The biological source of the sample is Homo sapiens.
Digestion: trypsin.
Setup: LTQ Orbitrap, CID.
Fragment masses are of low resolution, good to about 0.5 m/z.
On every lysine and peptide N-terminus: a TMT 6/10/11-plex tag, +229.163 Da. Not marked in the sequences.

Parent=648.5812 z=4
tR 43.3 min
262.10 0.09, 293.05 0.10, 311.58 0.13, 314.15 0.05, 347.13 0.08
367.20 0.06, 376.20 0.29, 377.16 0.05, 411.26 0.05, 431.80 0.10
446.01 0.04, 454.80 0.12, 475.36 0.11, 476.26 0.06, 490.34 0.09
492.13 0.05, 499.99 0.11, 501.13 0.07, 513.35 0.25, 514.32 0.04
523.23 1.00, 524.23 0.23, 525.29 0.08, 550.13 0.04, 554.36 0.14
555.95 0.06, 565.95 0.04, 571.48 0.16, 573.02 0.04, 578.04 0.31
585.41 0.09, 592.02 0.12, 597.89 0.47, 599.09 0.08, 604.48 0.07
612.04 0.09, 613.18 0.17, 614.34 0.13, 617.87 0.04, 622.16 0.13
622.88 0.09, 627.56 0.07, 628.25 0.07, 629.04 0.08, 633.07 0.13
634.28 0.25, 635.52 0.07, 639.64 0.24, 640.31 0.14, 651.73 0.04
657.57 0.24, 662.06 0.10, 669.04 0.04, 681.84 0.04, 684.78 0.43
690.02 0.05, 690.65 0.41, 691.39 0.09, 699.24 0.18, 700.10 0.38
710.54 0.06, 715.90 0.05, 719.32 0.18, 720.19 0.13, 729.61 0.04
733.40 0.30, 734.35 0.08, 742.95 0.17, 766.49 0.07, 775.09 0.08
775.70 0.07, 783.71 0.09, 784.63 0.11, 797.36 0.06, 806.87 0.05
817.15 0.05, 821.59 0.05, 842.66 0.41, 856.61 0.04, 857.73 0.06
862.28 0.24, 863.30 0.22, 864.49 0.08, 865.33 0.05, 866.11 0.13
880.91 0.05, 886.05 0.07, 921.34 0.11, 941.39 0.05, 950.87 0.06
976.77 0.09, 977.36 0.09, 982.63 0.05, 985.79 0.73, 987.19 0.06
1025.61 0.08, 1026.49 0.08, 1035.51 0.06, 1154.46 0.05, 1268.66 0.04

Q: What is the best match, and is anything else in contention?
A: GLAYVEYENESQASQAVM[Oxidation]K 99%

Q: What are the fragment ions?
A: 376.20 y1, 523.23 y2, 262.10 y2(2+), 311.58 y3(2+), 347.13 y4(2+), 454.80 y6(2+), 490.34 y7(2+), 554.36 y8(2+), 597.89 y9(2+), 719.32 y11(2+), 783.71 y12(2+), 634.28 b4, 733.40 b5, 862.28 b6, 1025.61 b7, 1154.46 b8, 1268.66 b9, 699.24 b10(2+), 742.95 b11(2+), 806.87 b12(2+), 842.66 b13(2+), 886.05 b14(2+), 985.79 b16(2+), 377.16 y1+i, 524.23 y2+i, 734.35 b5+i

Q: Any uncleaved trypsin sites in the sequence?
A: Missed cleavages: none.

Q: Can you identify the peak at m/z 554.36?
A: The signal at m/z 554.36 corresponds to y8(2+), namely the last 8 residues (QASQAVMK), charge 2+.

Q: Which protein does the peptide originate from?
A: Spliceosome associated factor 3, U4/U6 recycling protein (SART3, Q15020), residues 842 to 860.

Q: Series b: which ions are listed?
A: b4, b5, b6, b7, b8, b9, b10, b11, b12, b13, b14 and b16.